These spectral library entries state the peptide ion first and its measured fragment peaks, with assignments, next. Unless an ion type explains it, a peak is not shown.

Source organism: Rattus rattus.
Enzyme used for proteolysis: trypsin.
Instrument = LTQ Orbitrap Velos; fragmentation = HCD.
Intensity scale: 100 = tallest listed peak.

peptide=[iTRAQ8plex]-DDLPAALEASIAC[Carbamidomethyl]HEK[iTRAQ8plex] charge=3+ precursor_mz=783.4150
(1000.563,11) b7
(948.485,6) y5
(887.477,57) b6
(877.453,5) y4
(859.484,7) a6
(816.441,38) b5
(788.447,4) a5
(745.403,4) b4
(717.420,12) y3
(648.350,85) b3
(620.356,7) a3
(580.359,17) y2
(562.351,6) y2-18
(535.265,100) b2
(517.253,4) b2-18
(482.265,5) int PAALE
(451.317,25) y1
(427.141,5) int C[Carbamidomethyl]HE
(420.238,27) b1
(369.136,3) int AC[Carbamidomethyl]H
(359.214,9) y3^2+
(353.220,5) int LPAA
(314.172,3) int ALE
(305.210,5) tag ion
(298.098,11) int C[Carbamidomethyl]H
(267.110,8) int HE
(243.135,10) int LE
(240.135,20) int PAA
(239.114,3) int HE-28
(201.125,4) int SI
(185.129,6) int AL
(173.129,4) int SI-28
(169.098,16) int PA
(157.134,5) int AL-28
(141.102,8) int PA-28
(133.044,4) C(cam) immonium
(110.072,27) H immonium
(102.055,5) E immonium
Estimated confidence: 0.99

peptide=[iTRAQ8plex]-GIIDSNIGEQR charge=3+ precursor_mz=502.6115
(918.427,4) y8
(904.499,5) b6
(901.404,4) y8-17
(886.487,2) b6-18
(803.399,6) y7
(790.459,2) b5
(786.375,4) y7-17
(772.449,3) b5-18
(716.369,5) y6
(703.426,12) b4
(699.339,3) y6-17
(602.325,11) y5
(588.398,9) b3
(489.241,46) y4
(475.315,61) b2
(472.215,4) y4-17
(447.320,36) a2
(432.220,4) y3
(362.230,100) b1
(305.208,3) tag ion
(303.177,33) y2
(286.151,13) y2-17
(285.168,2) y2-18
(229.119,6) int ID
(203.066,3) int DS
(202.082,5) int SN
(187.071,5) int GE
(185.056,3) int DS-18
(175.119,20) y1
(175.071,3) int DS-28
(159.076,3) int GE-28
(158.092,6) y1-17
(112.087,2) R-17 immonium
(101.071,4) Q immonium
Estimated confidence: 0.99